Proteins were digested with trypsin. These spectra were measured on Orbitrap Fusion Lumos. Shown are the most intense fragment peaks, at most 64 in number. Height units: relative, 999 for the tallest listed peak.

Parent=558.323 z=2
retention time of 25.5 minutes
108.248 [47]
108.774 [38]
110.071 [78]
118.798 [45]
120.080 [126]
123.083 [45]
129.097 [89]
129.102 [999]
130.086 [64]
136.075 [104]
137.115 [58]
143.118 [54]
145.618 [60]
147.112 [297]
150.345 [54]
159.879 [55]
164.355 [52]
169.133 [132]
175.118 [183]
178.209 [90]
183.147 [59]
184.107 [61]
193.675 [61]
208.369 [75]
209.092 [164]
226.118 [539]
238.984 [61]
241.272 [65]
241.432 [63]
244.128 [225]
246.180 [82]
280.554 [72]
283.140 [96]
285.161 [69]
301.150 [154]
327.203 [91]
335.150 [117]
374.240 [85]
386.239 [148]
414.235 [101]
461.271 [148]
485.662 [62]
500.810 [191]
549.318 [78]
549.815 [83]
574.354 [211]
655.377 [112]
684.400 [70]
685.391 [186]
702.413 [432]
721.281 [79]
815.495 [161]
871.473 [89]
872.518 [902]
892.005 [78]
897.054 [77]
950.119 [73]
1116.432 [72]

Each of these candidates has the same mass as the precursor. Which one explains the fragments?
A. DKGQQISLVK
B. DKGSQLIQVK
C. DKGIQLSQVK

Choice C, DKGIQLSQVK. The b and y ion matches total 7 for A, 8 for B and 13 for C.

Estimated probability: 99%
Labelled peaks:
ion	m/z
y1-H2O	129.102
y1-NH3	130.086
y1	147.112
b2-H2O	226.118
b2	244.128
y2	246.180
b3-H2O	283.140
b3	301.150
y3	374.240
a4	386.239
b4	414.235
y4	461.271
y9++	500.810
prec-H2O++	549.318
prec-NH3++	549.815
y5	574.354
b6	655.377
y6-H2O	684.400
y6-NH3	685.391
y6	702.413
y7	815.495
y8	872.518